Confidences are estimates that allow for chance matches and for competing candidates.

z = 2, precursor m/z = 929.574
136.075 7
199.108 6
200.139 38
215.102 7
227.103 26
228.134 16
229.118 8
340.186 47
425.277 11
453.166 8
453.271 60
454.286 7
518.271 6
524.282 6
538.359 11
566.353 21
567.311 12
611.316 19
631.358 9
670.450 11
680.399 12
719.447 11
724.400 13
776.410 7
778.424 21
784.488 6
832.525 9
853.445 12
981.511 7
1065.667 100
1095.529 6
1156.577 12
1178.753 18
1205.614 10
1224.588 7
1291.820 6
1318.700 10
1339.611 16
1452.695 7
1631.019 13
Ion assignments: 200.139 a2+; 228.134 b2+; 340.186 internal-IPE; 453.271 internal-IPEL; 566.353 internal-PELLI; 567.311 b5+; 670.450 y6+; 680.399 b6+; 784.488 y7+; 1065.667 y10+; 1178.753 y11+; 1291.820 y12+; 1631.019 y15+
Best match: [+57.0215]-GIPELLIPALNPLILSK
Certainty: 0.35
Close rivals: anything else 0.65
Precursor neutral mass: 1857.133 Da

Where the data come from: Organism(s): Psylliodes chrysocephalus. The sample: material: whole body, adult females (pool of 4). Proteins were subjected to digestion with trypsin. Fragment spectra were generated by HCD and measured on Q Exactive.